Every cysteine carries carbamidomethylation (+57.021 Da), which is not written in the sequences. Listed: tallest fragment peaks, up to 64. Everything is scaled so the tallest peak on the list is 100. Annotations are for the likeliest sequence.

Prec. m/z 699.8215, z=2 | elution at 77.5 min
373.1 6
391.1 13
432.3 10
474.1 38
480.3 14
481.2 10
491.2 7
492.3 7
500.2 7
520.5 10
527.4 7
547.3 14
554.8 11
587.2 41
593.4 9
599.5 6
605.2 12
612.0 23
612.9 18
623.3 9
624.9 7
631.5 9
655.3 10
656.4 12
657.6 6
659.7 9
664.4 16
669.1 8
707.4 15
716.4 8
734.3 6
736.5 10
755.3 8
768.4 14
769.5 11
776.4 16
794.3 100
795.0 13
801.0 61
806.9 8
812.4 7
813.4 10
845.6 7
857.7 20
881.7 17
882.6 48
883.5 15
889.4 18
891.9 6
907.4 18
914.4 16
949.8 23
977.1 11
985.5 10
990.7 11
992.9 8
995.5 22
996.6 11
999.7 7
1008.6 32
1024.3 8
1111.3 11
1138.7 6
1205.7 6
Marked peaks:
794.3 y7+
587.2 b5-H2O+
474.1 b4-H2O+
1008.6 y9+
889.4 y8-H2O+
907.4 y8+
707.4 y6+
547.3 y5+
391.1 b3+
605.2 b5+
1111.3 b10+
432.3 y4+
1024.3 b9+
373.1 b3-H2O+
Leading candidate: (+27.99)-NTFTLSCDGSLR (good)
Modifications: formylation on the N-terminus | Molecular formula: C57H91N17O22S | Monoisotopic mass: 1397.6245 Da | Error: +2.8 ppm | Matched intensity: 35% | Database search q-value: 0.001 | From protein: Apolipoprotein B-100 (APOB, P04114) | Position in protein: 1416-1427 | Species: Homo sapiens

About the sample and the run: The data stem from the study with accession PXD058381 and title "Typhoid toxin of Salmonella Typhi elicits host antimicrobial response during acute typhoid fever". Taxonomy: Homo sapiens. Sample details: material: blood plasma, immunodepleted of 14 abundant proteins. Enzyme: trypsin. Mass spectrometer: LTQ Orbitrap Elite. Fragmentation method: CID. MS2 resolution: low (0.5 m/z tolerance).